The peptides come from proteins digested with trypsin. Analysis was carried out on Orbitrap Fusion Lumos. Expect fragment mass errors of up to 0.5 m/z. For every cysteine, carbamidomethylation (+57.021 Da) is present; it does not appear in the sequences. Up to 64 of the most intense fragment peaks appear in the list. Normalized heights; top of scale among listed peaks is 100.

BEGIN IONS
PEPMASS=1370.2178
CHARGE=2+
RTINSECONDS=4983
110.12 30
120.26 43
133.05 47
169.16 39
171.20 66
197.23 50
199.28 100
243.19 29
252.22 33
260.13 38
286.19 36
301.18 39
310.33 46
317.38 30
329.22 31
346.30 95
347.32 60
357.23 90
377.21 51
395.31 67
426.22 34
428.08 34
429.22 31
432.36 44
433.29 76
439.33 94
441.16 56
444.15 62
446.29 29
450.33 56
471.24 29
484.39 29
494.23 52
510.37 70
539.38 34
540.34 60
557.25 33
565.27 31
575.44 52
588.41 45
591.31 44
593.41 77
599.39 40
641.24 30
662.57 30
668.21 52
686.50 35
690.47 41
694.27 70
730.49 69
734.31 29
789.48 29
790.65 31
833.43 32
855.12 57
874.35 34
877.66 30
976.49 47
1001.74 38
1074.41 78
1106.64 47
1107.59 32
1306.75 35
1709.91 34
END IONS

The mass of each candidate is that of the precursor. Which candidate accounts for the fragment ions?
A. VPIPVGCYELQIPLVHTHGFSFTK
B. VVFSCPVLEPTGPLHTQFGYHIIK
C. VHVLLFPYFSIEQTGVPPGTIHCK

(B)
Matched b and y fragment ions: 4 for A, 14 for B and 2 for C.

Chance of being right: 99%
Assigned peaks:
* 199.28 = b2
* 346.30 = b3
* 1074.41 = y19++
* 593.41 = b5
* 433.29 = b4
* 510.37 = y4
* 730.49 = y6
* 171.20 = a2
* 855.12 = y15++
* 1106.64 = y9
* 120.26 = imm F
* 690.47 = b6
* 260.13 = y2
* 1107.59 = y9 13C
* 110.12 = imm H
* 877.66 = y7
* 662.57 = a6
* 243.19 = y2-NH3
* 789.48 = b7